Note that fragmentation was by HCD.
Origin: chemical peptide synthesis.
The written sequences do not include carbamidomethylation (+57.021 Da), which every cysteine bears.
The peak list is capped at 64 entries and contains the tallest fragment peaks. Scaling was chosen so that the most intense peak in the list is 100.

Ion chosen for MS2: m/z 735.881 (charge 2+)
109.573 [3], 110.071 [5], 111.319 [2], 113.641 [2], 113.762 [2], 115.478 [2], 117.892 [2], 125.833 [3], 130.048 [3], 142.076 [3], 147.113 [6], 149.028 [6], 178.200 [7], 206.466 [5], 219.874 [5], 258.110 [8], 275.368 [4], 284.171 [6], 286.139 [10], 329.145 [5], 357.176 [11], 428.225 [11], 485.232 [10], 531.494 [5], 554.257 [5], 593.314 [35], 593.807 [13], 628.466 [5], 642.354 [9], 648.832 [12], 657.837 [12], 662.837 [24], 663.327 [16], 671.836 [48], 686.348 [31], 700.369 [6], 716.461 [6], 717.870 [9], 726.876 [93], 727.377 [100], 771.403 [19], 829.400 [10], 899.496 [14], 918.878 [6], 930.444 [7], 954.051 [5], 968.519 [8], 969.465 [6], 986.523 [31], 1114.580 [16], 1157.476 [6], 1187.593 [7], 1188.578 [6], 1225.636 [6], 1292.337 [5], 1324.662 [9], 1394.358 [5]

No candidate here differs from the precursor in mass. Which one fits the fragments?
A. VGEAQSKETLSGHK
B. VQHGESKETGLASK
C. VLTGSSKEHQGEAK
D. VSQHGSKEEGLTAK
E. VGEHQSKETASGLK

A.

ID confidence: confident
Matched peaks: 727.377 [precursor-NH3++], 726.876 [precursor-H2O++], 593.314 [y11++], 986.523 [y9], 686.348 [y13++], 662.837 [b13++], 771.403 [y7], 1114.580 [y10], 899.496 [y8], 648.832 [y12-H2O++], 657.837 [y12++], 357.176 [b4], 428.225 [y4], 829.400 [b8], 286.139 [b3], 485.232 [b5], 642.354 [y6], 1324.662 [b13], 258.110 [internal GEA], 968.519 [y9-H2O], 1187.593 [b12], 930.444 [b9], 284.171 [y2], 700.369 [b7], 147.113 [y1], 329.145 [internal EAQ], 554.257 [b6-H2O], 110.071 [immonium H]